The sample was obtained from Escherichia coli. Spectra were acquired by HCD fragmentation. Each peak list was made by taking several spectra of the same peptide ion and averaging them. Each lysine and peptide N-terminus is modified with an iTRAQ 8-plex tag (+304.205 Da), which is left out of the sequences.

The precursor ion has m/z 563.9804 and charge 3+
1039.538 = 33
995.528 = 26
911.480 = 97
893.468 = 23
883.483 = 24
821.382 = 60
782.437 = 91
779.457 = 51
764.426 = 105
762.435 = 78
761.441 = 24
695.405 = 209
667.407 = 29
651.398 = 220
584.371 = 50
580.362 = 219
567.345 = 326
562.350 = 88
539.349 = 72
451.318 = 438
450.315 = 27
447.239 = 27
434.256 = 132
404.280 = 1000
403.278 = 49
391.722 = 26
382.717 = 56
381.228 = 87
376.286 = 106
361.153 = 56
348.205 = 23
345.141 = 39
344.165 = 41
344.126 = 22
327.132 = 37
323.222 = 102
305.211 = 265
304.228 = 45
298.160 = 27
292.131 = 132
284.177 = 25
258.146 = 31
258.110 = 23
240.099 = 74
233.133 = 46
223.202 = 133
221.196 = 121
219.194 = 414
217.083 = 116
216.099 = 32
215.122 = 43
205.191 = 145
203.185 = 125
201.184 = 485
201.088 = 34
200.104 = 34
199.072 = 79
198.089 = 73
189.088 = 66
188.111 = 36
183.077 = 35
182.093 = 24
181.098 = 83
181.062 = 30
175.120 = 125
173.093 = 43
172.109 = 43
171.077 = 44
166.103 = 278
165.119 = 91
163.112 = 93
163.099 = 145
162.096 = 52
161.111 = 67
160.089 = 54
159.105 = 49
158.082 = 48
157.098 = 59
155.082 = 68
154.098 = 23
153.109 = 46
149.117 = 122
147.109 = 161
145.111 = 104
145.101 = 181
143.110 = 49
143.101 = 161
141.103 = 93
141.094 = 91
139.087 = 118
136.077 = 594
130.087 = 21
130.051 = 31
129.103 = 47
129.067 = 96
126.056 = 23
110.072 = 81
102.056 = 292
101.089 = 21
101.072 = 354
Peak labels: y1 +K (451.318); y2 +E (580.362); y3 +A (651.398); y4 +Q (779.457); y6 +SE (995.528); b1 +V (404.280); b2 +Y (567.345); b3 +Q (695.405); b4 +S (782.437); b5 +E (911.480); b6 +Q (1039.538); y2-18 (562.350); y4-18 (761.441); y4-17 (762.435); y4-18^2+ (381.228); b4-18 (764.426); b5-18 (893.468); a1 (376.286); a2 (539.349); a3 (667.407); a5 (883.483); int(QSE-18) (327.132); int(QSE) (345.141); imm(Q) (101.072); imm(E) (102.056); imm(Y) (136.077); cleaved tag (305.211)
Call: VYQSEQAEK (0.99)
Molecular formula: C60[13C]14H120N18[15N]2O24 | Monoisotopic mass: 1688.9195 Da | Protein's organism: Escherichia coli | Order not shown by the fragments: none